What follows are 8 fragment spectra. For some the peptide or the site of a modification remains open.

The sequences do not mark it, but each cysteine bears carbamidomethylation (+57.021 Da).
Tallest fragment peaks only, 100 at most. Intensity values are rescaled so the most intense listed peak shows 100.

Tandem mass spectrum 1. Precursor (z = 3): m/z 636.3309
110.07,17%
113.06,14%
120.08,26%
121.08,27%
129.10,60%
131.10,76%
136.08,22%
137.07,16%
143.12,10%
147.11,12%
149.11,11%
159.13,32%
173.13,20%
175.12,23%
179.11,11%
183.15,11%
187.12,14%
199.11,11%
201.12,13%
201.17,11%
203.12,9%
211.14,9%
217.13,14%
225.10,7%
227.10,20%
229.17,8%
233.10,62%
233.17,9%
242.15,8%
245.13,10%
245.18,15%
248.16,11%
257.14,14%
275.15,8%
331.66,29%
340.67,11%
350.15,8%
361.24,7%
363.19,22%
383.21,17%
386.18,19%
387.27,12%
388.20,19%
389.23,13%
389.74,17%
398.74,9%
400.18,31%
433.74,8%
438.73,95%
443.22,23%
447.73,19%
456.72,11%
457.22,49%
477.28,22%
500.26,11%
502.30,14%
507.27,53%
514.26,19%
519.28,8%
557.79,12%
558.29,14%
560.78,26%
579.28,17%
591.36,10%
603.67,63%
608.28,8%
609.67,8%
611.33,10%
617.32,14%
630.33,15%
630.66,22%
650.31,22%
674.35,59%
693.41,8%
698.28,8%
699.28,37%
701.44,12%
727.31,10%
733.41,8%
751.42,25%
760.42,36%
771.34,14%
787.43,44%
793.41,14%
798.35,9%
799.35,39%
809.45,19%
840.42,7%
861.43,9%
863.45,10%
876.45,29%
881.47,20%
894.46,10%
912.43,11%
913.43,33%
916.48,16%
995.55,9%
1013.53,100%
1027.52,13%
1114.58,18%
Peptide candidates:
  RRSIS[+79.9663]ITPEIGDDIVR	low
  RRS[+79.9663]ISITPEIGDDIVR	low
Neutral mass: 1905.971 Da
Identified fragments for the first candidate: 175.12 y1+ +R, 387.27 y3+ +IV, 502.30 y4+ +D, 617.32 y5+ +D, 674.35 y6+ +G, 787.43 y7+ +I, 916.48 y8+ +E, 1013.53 y9+ +P, 507.27 y9++, 1114.58 y10+ +T, 557.79 y10++, 340.67 b5++, 793.41 b6+ +I, 894.46 b7+ +T, 447.73 b7++, 560.78 b9++ +PE, 248.16 b4-H2O++, 331.66 b5-H2O++, 388.20 b6-H2O++, 876.45 b7-H2O+, 398.74 b7-H3PO4++, 438.73 b7-H2O++, 603.67 prec-H3PO4+++, 630.33 prec-H2O+++, 558.29 y10++ M+1, 630.66 prec-H2O+++ M+1

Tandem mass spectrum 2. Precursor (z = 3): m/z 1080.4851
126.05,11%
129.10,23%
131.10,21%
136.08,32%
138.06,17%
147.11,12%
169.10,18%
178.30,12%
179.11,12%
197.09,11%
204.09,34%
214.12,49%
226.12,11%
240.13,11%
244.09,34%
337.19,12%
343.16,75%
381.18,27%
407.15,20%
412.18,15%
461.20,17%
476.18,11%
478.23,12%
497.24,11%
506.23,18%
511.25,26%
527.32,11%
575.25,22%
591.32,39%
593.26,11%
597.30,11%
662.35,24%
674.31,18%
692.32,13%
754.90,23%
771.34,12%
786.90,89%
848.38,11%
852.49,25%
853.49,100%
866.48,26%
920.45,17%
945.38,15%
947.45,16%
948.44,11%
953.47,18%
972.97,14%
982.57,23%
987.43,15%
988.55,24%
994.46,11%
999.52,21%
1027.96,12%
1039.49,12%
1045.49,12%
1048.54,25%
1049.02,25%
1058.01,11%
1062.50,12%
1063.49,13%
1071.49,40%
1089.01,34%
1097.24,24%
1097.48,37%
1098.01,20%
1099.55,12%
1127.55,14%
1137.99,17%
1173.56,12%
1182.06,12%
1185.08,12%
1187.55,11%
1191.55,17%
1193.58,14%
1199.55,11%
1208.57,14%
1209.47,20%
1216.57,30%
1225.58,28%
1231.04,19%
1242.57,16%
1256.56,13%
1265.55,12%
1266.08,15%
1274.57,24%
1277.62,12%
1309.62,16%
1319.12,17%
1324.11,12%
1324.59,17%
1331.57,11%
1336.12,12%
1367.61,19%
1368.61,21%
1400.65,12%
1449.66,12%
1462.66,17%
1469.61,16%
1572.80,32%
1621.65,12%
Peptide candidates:
  VNEYSVSSVSS[+79.9663]DSM[+15.9949]VPDQALKEEAPISM[+15.9949]K	medium
  VNEYSVSSVSSDS[+79.9663]M[+15.9949]VPDQALKEEAPISM[+15.9949]K	very low
  VNEYSVSSVS[+79.9663]SDSM[+15.9949]VPDQALKEEAPISM[+15.9949]K	very low
Neutral mass: 3238.433 Da
Identified fragments for the first candidate: 147.11 y1+ +K, 381.18 y3+ +SM[+15.9949], 591.32 y5+ +PI, 662.35 y6+ +A, 920.45 y8+ +EE, 1048.54 y9+ +K, 1572.80 y14+, 786.90 y14++, 953.47 y17++ +SM[+15.9949]V, 1137.99 y20++ +SS[+79.9663]D, 1231.04 y22++ +SV, 1274.57 y23++ +S, 1324.11 y24++ +V, 1367.61 y25++ +S, 214.12 b2+ +VN, 343.16 b3+ +E, 506.23 b4+ +Y, 593.26 b5+ +S, 692.32 b6+ +V, 129.10 y1-H2O+, 527.32 y5-CH4SO+, 754.90 y14-CH4SO++, 1045.49 y19-H3PO4++, 1089.01 y20-H3PO4++, 1182.06 y22-H3PO4++, 1225.58 y23-H3PO4++, 1242.57 y23-CH4SO++, 1265.55 y23-H2O++, 197.09 b2-NH3+, 575.25 b5-H2O+, 674.31 b6-H2O+, 848.38 b8-H2O+, 947.45 b9-H2O+, 948.44 b9-NH3+, 478.23 a4+, 407.15 internal NEY, 412.18 internal PDQA, 136.08 Imm-Y, 1324.59 y24++ M+1

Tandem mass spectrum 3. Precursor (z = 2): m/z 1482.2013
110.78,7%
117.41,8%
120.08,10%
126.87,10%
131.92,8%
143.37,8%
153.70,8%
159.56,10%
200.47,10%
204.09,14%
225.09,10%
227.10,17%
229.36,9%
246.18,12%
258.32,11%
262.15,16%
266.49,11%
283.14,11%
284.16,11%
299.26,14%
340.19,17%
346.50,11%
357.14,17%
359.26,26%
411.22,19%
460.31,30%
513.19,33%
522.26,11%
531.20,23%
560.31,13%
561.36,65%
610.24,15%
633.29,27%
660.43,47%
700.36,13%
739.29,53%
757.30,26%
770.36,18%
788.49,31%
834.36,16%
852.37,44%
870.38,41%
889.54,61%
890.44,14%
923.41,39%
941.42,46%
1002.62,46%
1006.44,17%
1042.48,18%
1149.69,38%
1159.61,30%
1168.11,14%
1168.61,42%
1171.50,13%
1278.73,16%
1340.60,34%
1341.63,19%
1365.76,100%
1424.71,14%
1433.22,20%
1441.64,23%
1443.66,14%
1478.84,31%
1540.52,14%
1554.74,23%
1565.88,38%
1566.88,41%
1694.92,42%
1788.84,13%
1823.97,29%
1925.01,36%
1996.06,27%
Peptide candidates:
  ESSASS[+79.9663]PELATEESISEFLTQVTTLVK	low
  ESSAS[+79.9663]SPELATEESISEFLTQVTTLVK	very low
  ESS[+79.9663]ASSPELATEESISEFLTQVTTLVK	very low
  ES[+79.9663]SASSPELATEESISEFLTQVTTLVK	very low
Neutral mass: 2962.388 Da
Identified fragments for the first candidate: 246.18 y2+ +VK, 359.26 y3+ +L, 460.31 y4+ +T, 561.36 y5+ +T, 660.43 y6+ +V, 788.49 y7+ +Q, 889.54 y8+ +T, 1002.62 y9+ +L, 1149.69 y10+ +F, 1278.73 y11+ +E, 1365.76 y12+ +S, 1478.84 y13+ +I, 1565.88 y14+ +S, 1694.92 y15+ +E, 1823.97 y16+ +E, 1925.01 y17+ +T, 1996.06 y18+ +A, 1168.11 y21++ +PEL, 1159.61 y21-NH3++, 357.14 b4-H2O+, 531.20 b6-H3PO4+, 757.30 b8-H3PO4+, 870.38 b9-H3PO4+, 941.42 b10-H3PO4+, 1042.48 b11-H3PO4+, 1171.50 b12-H3PO4+, 1433.22 prec-H3PO4++, 227.10 internal PE, 340.19 internal PEL, 411.22 internal PELA, 120.08 Imm-F, 1566.88 y14+ M+1

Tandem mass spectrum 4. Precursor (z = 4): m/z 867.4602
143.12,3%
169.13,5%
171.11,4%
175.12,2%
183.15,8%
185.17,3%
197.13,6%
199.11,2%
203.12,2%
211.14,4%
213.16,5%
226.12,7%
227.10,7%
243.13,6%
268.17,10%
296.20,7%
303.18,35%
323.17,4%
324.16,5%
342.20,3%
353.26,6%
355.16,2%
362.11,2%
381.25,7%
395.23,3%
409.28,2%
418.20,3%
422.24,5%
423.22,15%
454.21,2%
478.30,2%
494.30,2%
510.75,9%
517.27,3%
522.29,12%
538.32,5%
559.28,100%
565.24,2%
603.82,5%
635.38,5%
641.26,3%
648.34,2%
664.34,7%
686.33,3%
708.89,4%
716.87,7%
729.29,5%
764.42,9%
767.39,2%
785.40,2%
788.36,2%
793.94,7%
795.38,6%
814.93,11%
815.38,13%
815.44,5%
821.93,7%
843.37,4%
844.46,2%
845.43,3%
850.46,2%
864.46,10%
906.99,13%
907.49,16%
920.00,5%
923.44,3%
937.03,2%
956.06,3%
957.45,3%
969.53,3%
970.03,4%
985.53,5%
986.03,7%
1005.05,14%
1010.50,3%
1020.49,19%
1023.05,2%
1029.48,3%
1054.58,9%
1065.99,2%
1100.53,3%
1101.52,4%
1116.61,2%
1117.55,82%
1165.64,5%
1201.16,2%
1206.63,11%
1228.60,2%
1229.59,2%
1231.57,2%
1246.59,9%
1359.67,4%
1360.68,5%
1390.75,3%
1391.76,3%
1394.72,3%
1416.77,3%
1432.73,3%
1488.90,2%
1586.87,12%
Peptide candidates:
  VAPIPPS[+79.9663]PVKVPQPVPEPVVLEPPQMFVDQR	high
Neutral mass: 3465.812 Da
Order not shown by the fragments: V1-A2, P6-V11, P12-Q13, P14-V15, P16-E17, P18-V19
Identified fragments: 175.12 y1+ +R, 303.18 y2+ +Q, 418.20 y3+ +D, 517.27 y4+ +V, 664.34 y5+ +F, 795.38 y6+ +M, 923.44 y7+ +Q, 1020.49 y8+ +P, 510.75 y8++, 1117.55 y9+ +P, 559.28 y9++, 1246.59 y10+ +E, 1359.67 y11+ +L, 171.11 b2+ +VA, 268.17 b3+ +P, 381.25 b4+ +I, 478.30 b5+ +P, 1165.64 b11+, 1390.75 b13+ +PQ, 1586.87 b15+ +PV, 793.94 b15++, 906.99 b17++ +PE, 1005.05 b19++ +PV, 1054.58 b20++ +V, 1100.53 y9-NH3+, 1488.90 b15-H3PO4+, 956.06 b19-H3PO4++, 143.12 a2+, 353.26 a4+, 169.13 internal PV-CO, 183.15 internal PI-CO, 185.17 internal VL-CO, 197.13 internal PV, 199.11 internal PE-CO, 211.14 internal PI, 213.16 internal VL, 226.12 internal PQ, 227.10 internal PE, 243.13 internal LE, 296.20 internal PVV, 323.17 internal PQP, 324.16 internal PEP, 342.20 internal VLE, 362.11 internal PPS[+79.9663], 409.28 internal PVVL, 422.24 internal VPQP, 423.22 internal PVPE, 454.21 internal PPQM, 522.29 internal PEPVV, 538.32 internal PVVLE, 635.38 internal PEPVVL, 648.34 internal PQPVPE, 686.33 internal PPS[+79.9663]PVK, 907.49 b17++ M+1, 1360.68 y11+ M+1, 1391.76 b13+ M+1

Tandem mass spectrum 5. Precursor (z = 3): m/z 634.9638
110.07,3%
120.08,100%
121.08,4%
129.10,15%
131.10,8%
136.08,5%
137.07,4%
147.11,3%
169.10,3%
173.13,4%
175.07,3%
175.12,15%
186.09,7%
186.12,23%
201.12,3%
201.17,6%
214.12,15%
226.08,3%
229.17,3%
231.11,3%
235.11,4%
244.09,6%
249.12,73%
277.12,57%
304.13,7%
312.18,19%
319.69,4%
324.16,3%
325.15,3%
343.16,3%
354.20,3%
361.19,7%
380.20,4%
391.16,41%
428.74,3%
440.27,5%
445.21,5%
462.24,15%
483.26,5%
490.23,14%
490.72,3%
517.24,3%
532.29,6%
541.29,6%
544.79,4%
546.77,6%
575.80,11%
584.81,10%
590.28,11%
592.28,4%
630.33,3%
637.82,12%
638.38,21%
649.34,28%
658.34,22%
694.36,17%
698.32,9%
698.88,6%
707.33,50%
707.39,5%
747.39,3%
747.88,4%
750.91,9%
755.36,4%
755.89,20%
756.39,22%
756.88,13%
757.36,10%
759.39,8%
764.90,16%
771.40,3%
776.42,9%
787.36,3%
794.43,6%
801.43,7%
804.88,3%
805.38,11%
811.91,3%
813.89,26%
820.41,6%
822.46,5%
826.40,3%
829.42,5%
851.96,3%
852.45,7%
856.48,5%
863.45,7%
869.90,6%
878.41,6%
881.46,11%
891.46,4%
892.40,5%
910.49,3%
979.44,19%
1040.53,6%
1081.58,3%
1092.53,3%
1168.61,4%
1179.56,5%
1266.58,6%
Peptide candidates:
  FENVFSSISSS[+79.9663]PTKHR	high
Neutral mass: 1901.870 Da
Order not shown by the fragments: P12-T13
Identified fragments: 175.12 y1+ +R, 312.18 y2+ +H, 440.27 y3+ +K, 638.38 y5+ +PT, 319.69 y5++, 805.38 y6+ +S[+79.9663], 979.44 y8+ +SS, 1092.53 y9+ +I, 546.77 y9++, 1179.56 y10+ +S, 590.28 y10++, 1266.58 y11+ +S, 707.33 y12++ +F, 813.89 y14++ +NV, 878.41 y15++ +E, 277.12 b2+ +FE, 391.16 b3+ +N, 490.23 b4+ +V, 707.39 y6-H3PO4+, 787.36 y6-H2O+, 354.20 y6-H3PO4++, 794.43 y7-H3PO4+, 881.46 y8-H3PO4+, 1081.58 y10-H3PO4+, 541.29 y10-H3PO4++, 1168.61 y11-H3PO4+, 584.81 y11-H3PO4++, 658.34 y12-H3PO4++, 698.32 y12-H2O++, 764.90 y14-H3PO4++, 804.88 y14-H2O++, 829.42 y15-H3PO4++, 869.90 y15-NH3++, 249.12 a2+, 462.24 a4+, 173.13 internal SI-CO, 175.07 internal SS, 186.12 internal NV-CO, 201.12 internal SI, 214.12 internal NV, 226.08 internal EN-H2O, 235.11 internal FS, 244.09 internal EN, 325.15 internal ENV-H2O, 343.16 internal ENV, 361.19 internal NVF, 110.07 Imm-H, 120.08 Imm-F

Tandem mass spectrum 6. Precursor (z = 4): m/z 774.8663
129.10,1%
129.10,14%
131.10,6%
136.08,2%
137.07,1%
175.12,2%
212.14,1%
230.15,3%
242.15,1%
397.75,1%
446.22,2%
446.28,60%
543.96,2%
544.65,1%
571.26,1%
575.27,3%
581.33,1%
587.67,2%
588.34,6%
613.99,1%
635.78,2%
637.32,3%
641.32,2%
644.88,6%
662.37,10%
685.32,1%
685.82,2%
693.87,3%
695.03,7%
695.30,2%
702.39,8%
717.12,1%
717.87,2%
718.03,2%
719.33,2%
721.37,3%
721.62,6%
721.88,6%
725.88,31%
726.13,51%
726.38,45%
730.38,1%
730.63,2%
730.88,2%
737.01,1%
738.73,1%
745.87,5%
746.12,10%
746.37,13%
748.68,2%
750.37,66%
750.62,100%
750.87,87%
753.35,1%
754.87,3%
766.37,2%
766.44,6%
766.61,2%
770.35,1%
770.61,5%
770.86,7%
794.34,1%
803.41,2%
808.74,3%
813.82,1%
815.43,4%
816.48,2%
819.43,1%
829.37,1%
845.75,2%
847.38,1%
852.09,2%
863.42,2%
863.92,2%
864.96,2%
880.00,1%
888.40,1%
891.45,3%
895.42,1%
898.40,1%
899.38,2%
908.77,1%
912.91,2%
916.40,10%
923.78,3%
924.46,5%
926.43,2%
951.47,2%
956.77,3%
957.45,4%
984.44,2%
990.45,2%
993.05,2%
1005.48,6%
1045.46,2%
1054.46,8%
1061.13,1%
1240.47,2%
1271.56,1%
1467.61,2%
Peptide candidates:
  KTSEEGSQS[+79.9663]PEQVKDLGSAS[+79.9663]PPVARPVR	medium
  KTSEEGSQS[+79.9663]PEQVKDLGS[+79.9663]ASPPVARPVR	very low
Neutral mass: 3095.436 Da
Identified fragments for the first candidate: 175.12 y1+ +R, 397.75 y7++, 446.28 y8++ +P, 637.32 y12++, 693.87 y13++ +L, 815.43 y15++ +KD, 543.96 y15+++, 864.96 y16++ +V, 695.03 y19+++ +PEQ, 230.15 b2+ +KT, 446.22 b4+ +SE, 575.27 b5+ +E, 847.38 b8+ +GSQ, 1240.47 b11+ +S[+79.9663]PE, 1467.61 b13+ +QV, 984.44 b18++, 588.34 y12-H3PO4++, 644.88 y13-H3PO4++, 702.39 y14-H3PO4++, 766.44 y15-H3PO4++, 880.00 y17-H3PO4++, 993.05 y19-H3PO4++, 212.14 b2-H2O+, 829.37 b8-H2O+, 916.40 b9-H3PO4+, 635.78 b12-H3PO4++, 685.32 b13-H3PO4++, 863.42 b16-H3PO4++, 1054.46 b20-H3PO4++, 750.37 prec-H3PO4++++, 770.61 prec-NH3++++, 685.82 b13-H3PO4++ M+1, 750.62 prec-H3PO4++++ M+1, 750.87 prec-H3PO4++++ M+2, 770.86 prec-NH3++++ M+1, 863.92 b16-H3PO4++ M+1

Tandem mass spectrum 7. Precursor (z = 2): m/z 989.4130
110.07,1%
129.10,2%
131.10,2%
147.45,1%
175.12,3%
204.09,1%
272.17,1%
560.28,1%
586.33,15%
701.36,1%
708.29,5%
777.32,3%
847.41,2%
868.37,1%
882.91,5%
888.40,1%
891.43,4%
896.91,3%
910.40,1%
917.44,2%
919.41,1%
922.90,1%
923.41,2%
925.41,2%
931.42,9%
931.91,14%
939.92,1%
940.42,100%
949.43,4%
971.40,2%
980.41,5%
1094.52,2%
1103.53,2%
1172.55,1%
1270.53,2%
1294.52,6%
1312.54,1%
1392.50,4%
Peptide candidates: unidentified
Neutral mass: 1976.811 Da

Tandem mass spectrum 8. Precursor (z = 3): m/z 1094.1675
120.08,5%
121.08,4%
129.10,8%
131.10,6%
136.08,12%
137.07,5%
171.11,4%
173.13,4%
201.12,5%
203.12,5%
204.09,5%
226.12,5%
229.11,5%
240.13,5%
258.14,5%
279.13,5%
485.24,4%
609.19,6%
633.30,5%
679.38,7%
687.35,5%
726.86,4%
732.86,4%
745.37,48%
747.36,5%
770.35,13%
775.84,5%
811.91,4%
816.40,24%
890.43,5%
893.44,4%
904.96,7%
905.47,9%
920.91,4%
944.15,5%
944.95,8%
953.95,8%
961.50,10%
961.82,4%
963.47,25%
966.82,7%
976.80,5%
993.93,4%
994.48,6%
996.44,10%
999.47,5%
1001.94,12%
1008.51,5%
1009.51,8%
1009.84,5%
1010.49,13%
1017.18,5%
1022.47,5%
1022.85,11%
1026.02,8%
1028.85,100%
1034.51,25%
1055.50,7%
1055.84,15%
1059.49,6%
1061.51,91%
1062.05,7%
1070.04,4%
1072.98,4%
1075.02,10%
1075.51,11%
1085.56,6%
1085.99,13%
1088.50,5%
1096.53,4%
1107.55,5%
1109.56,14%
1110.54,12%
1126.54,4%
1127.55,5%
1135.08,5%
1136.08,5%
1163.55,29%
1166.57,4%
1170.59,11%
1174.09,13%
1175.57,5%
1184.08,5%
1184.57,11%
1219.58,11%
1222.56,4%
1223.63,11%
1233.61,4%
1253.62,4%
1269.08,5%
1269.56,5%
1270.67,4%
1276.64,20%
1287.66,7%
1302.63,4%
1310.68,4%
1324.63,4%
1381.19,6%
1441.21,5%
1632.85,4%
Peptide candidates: unidentified
Neutral mass: 3279.481 Da

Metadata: In terms of species, the sample is from Arabidopsis thaliana. Data were collected on Orbitrap Fusion Lumos.